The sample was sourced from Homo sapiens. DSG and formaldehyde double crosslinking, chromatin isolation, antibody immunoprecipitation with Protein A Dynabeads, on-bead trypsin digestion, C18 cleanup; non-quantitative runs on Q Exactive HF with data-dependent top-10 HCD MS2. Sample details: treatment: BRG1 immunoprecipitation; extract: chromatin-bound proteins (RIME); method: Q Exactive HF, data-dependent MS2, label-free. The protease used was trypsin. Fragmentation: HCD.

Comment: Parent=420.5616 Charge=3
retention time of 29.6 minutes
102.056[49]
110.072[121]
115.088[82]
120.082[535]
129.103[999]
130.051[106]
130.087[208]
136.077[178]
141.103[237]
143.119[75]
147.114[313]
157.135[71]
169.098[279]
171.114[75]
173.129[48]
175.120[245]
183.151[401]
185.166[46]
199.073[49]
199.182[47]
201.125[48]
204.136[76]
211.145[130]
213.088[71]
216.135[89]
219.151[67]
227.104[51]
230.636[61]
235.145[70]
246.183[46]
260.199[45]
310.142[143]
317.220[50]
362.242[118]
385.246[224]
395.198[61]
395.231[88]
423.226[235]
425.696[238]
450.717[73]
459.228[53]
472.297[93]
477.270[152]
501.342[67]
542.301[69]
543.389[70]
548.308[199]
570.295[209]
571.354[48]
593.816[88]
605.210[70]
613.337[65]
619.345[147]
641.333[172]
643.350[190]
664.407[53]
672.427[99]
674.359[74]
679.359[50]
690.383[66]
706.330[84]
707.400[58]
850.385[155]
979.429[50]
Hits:
1. PPDIFAAADSKK, probability 0.99
Elemental formula: C57H90N14O18
Monoisotopic mass: 1258.6558 Da
Mass error: +5.7 ppm
Protein match: AT-rich interactive domain-containing protein 1A (ARID1A, O14497)
Species: Homo sapiens
Residues the ladder does not order: P1-D3, S10-K11
Peak assignments:
102.056[49] [?]
110.072[121] [?]
115.088[82] [?]
120.082[535] [immonium F]
129.103[999] [y1-H2O]
130.051[106] [?]
130.087[208] [y1-NH3]
136.077[178] [?]
141.103[237] [?]
143.119[75] [?]
147.114[313] [y1]
157.135[71] [?]
169.098[279] [?]
171.114[75] [?]
173.129[48] [?]
175.120[245] [?]
183.151[401] [?]
185.166[46] [?]
199.073[49] [?]
199.182[47] [?]
201.125[48] [?]
204.136[76] [?]
211.145[130] [?]
213.088[71] [?]
216.135[89] [?]
219.151[67] [?]
227.104[51] [?]
230.636[61] [?]
235.145[70] [?]
246.183[46] [?]
260.199[45] [?]
310.142[143] [b3]
317.220[50] [?]
362.242[118] [y3]
385.246[224] [?]
395.198[61] [?]
395.231[88] [a4]
423.226[235] [b4]
425.696[238] [?]
450.717[73] [?]
459.228[53] [?]
472.297[93] [?]
477.270[152] [y4]
501.342[67] [?]
542.301[69] [a5]
543.389[70] [?]
548.308[199] [y5]
570.295[209] [b5]
571.354[48] [?]
593.816[88] [?]
605.210[70] [?]
613.337[65] [a6]
619.345[147] [y6]
641.333[172] [b6]
643.350[190] [?]
664.407[53] [?]
672.427[99] [?]
674.359[74] [?]
679.359[50] [?]
690.383[66] [y7]
706.330[84] [?]
707.400[58] [?]
850.385[155] [?]
979.429[50] [?]